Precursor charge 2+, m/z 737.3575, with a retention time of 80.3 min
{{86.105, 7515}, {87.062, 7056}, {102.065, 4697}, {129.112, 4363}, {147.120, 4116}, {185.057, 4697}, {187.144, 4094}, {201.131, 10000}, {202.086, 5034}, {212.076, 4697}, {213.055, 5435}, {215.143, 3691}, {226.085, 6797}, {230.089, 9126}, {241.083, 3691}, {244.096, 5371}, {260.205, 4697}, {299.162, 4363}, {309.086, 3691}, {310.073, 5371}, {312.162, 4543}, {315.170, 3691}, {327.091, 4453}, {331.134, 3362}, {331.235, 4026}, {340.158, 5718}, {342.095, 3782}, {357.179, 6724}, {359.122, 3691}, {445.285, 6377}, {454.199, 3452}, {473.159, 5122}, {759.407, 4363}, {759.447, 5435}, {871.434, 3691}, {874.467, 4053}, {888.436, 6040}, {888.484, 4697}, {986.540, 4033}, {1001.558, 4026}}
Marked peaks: {"y_2": 260.205, "y_3": 331.235, "y_4": 445.285, "y_7": 759.447, "y_8": 888.484, "y_9": 1001.558, "b_4": 473.159, "y_8-NH3": 871.434, "b_2-H2O": 212.076, "b_2-NH3": 213.055, "b_3-NH3": 327.091, "a_2": 202.086, "NSL internal": 315.170, "NEI internal": 357.179, "DNE internal": 359.122}
Likeliest peptide: NDNEIENSLNALK 99%
Mods: none
Monoisotopic mass: 1472.7107 Da

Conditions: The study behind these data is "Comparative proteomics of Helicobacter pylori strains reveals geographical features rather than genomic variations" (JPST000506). Protease for the digest: trypsin.